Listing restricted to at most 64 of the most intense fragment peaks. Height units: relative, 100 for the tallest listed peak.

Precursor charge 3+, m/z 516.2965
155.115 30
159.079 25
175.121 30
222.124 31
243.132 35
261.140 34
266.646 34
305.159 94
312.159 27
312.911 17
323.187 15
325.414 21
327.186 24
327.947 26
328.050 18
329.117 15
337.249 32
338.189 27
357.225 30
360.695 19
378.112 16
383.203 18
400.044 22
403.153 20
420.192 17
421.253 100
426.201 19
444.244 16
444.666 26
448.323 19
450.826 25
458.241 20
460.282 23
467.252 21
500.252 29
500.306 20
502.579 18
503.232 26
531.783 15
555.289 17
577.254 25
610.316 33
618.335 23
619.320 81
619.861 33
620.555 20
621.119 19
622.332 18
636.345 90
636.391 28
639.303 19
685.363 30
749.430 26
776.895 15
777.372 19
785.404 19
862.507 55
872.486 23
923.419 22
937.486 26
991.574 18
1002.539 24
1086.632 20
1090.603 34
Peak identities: y3 at 421.253, y2-NH3 at 305.159, y5 at 636.345, y5-NH3 at 619.320, y7 at 862.507, b2 at 243.132, y1 at 175.121, b6 at 685.363, b3-H2O at 312.159, y6 at 749.430, y5-H2O at 618.335, y9-H2O at 1086.632, y8 at 991.574
Top hit: ELSILELLNTVFR
P(correct): 99%
Competing matches: n/a
Modified residues: none
Molecular formula: C71H119N17O21
Theoretical neutral mass: 1545.8766 Da
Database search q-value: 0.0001
Protein: Myb-binding protein 1A (Mybbp1a, O35821)
Stretches of unproven order: E1-L2, S3-L5, N9-T10, V11-F12

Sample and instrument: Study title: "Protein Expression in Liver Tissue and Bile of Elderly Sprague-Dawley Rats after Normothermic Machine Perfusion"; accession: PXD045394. The sample was sourced from Rattus norvegicus. Conditions of this sample: strain: Sprague-Dawley; material: liver tissue. Digestion of the proteins employed trypsin. The peptides were measured on impact II.